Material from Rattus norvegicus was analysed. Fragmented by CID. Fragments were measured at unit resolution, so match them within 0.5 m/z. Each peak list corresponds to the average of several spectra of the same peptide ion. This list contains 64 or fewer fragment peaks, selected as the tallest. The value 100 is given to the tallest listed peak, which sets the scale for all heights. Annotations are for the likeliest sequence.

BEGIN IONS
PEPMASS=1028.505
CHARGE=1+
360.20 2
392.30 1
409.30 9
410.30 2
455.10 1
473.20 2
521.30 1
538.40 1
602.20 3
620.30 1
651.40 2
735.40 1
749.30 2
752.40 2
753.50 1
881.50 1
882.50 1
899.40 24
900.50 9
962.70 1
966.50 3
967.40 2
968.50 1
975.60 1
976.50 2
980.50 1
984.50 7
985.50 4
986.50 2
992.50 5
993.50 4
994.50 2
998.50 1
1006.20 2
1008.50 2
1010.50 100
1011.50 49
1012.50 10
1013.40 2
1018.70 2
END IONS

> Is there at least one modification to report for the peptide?
No modification to report.

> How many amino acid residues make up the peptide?
Its length is 8 residues.

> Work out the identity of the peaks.
1010.50 p-H2O, 899.40 y(7), 409.30 y(3), 900.50 y(7)+i, 602.20 b(5)-H2O, 752.40 y(6), 410.30 y(3)+i, 753.50 y(6)+i

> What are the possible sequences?
1) EFTLEFSR | 0.99

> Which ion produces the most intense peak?
That peak, m/z 1010.50, is p-H2O: the whole peptide after loss of water.